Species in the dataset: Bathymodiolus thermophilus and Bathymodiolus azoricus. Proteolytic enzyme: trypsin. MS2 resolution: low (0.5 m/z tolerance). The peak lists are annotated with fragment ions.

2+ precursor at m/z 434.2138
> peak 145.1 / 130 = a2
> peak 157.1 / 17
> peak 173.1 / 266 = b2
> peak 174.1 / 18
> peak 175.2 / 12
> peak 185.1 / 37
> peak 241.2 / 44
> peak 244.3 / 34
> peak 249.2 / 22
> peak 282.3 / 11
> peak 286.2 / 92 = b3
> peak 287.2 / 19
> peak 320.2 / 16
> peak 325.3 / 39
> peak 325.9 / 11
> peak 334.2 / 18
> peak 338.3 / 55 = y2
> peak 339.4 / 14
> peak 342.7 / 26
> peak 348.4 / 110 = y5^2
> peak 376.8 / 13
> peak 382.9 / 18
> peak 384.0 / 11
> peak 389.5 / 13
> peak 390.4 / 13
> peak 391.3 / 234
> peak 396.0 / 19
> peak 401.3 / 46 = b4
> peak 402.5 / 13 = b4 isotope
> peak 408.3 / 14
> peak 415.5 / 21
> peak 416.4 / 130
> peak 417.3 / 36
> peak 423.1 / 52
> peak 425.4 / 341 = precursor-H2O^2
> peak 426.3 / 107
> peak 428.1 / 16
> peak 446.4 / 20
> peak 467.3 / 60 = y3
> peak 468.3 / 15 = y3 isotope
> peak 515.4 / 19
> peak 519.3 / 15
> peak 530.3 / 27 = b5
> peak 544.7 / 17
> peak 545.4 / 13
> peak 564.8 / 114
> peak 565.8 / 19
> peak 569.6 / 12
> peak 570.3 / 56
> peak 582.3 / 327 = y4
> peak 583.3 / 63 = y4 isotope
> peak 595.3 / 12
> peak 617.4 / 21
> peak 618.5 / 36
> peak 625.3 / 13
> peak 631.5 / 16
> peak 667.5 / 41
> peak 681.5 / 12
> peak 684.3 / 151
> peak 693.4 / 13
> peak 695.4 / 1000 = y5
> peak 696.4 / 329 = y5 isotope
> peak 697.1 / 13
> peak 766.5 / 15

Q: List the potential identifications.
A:
- TALDEYR (confident, 99%)

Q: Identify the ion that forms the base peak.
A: m/z 695.4 is assigned as y5, that is, the last 5 residues (LDEYR), charge 1+.

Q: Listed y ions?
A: y2, y3, y4 and y5.

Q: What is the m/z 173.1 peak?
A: The peak at m/z 173.1 is b2: the first 2 residues (TA), charge 1+.

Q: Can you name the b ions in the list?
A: b2, b3, b4 and b5.